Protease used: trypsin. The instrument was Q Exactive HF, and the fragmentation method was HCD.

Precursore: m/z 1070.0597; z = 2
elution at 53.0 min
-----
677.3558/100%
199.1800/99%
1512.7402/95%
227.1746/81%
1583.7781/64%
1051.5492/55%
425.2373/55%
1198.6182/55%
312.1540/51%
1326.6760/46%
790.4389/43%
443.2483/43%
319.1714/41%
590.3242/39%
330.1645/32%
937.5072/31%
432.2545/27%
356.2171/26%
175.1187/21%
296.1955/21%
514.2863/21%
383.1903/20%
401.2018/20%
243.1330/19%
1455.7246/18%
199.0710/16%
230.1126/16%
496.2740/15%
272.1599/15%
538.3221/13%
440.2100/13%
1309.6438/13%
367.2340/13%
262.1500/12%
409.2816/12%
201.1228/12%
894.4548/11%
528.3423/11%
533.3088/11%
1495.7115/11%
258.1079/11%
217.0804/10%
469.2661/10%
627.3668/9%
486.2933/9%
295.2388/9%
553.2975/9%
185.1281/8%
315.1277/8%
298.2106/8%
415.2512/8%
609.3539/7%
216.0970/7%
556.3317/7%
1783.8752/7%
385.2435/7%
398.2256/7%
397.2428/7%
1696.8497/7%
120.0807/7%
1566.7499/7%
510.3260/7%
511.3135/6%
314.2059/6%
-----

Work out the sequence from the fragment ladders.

Precursor m/z 1070.0597 at 2+ works out to 2138.105 Da neutral mass.

Here is the y series, read from the C-terminus and starting from water plus a proton (19.018):
y1 175.1187: +156.1009 = R
y2 262.1500: +87.0313 = S
y3 319.1714: +57.0214 = G
y4 432.2545: +113.0831 = L/I
y6 590.3242: +158.0697 = a gap (could be A + S, or G + T, in either order)
y7 677.3558: +87.0316 = S
y8 790.4389: +113.0831 = L/I
y9 937.5072: +147.0683 = F
y10 1051.5492: +114.0420 = N
y11 1198.6182: +147.0690 = F
y12 1326.6760: +128.0578 = Q
y13 1455.7246: +129.0486 = E
y14 1512.7402: +57.0156 = G
y15 1583.7781: +71.0379 = A
y16 1696.8497: +113.0716 = L/I
Subtracting the last y ion from MH+: 442.26 = unidentified residues

We read the b series from the N-terminus, starting from a proton (1.007):
b2 227.1746: +226.1673 = tentatively L/I + L/I
b3 356.2171: +129.0425 = E
b4 443.2483: +87.0312 = S
b5 556.3317: +113.0834 = L/I
b6 627.3668: +71.0351 = A

That gives <226.1673>ESLAGEQFNFLS<158.0697>LGSR; these steps do not settle the rest. I and L are not distinguished.

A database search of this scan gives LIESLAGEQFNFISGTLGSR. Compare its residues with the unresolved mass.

226.1673 Da is LI, whose residues add up to 226.168.
158.0697 Da is GT, whose residues add up to 158.069.
The whole peptide comes to 2138.101 Da, against 2138.105 measured.

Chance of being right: 99%
Peaks accounted for:
120.0807: F immonium
175.1187: y1
185.1281: internal LA
199.0710: internal ES-H2O
199.1800: a2
201.1228: internal SL
217.0804: internal ES
227.1746: b2
230.1126: internal EQ-CO
243.1330: internal IE
258.1079: internal EQ
262.1500: y2
272.1599: internal SLA
312.1540: internal IES-H2O
315.1277: internal GEQ
319.1714: y3
330.1645: internal IES
356.2171: b3
401.2018: internal ESLA
415.2512: a4
425.2373: b4-H2O
432.2545: y4
443.2483: b4
538.3221: b5-H2O
556.3317: b5
590.3242: y6
609.3539: b6-H2O
627.3668: b6
677.3558: y7
790.4389: y8
937.5072: y9
1051.5492: y10
1198.6182: y11
1309.6438: y12-NH3
1326.6760: y12
1455.7246: y13
1495.7115: y14-NH3
1512.7402: y14
1566.7499: y15-NH3
1583.7781: y15
1696.8497: y16